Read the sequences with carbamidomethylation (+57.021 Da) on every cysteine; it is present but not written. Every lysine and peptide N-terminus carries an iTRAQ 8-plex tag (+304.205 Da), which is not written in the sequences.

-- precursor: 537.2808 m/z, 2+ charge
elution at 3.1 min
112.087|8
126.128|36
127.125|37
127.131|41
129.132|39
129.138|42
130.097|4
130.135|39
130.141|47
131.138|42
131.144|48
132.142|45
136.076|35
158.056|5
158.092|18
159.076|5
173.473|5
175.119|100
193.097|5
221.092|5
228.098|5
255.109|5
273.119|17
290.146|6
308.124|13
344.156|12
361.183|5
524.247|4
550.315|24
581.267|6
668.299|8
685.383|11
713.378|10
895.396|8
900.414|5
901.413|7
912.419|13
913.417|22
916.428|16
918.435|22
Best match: TSGYADR
How sure: 99%
Molecular formula: C38[13C]7H72N13[15N]O16
Source protein: 1,3-beta-glucanosyltransferase GAS1 (GAS1, P22146)
Position in protein: 241-247
Taxon: Saccharomyces cerevisiae
Measured neutral mass: 1072.547 Da
Annotated peaks:
112.087|8 imm(R-NH3)
126.128|36 n/a
127.125|37 n/a
127.131|41 n/a
129.132|39 n/a
129.138|42 n/a
130.097|4 n/a
130.135|39 n/a
130.141|47 n/a
131.138|42 n/a
131.144|48 n/a
132.142|45 n/a
136.076|35 imm(Y)
158.056|5 n/a
158.092|18 y1-NH3
159.076|5 n/a
173.473|5 n/a
175.119|100 y1
193.097|5 n/a
221.092|5 n/a
228.098|5 n/a
255.109|5 n/a
273.119|17 y2-NH3
290.146|6 y2
308.124|13 int SGY
344.156|12 y3-NH3
361.183|5 y3
524.247|4 y4
550.315|24 b3
581.267|6 y5
668.299|8 y6
685.383|11 a4
713.378|10 b4
895.396|8 n/a
900.414|5 n/a
901.413|7 n/a
912.419|13 n/a
913.417|22 n/a
916.428|16 n/a
918.435|22 n/a

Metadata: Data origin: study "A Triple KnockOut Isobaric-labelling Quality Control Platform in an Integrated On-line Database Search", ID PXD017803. The sample was obtained from Saccharomyces cerevisiae. Protease: trypsin. The method of fragmentation was HCD.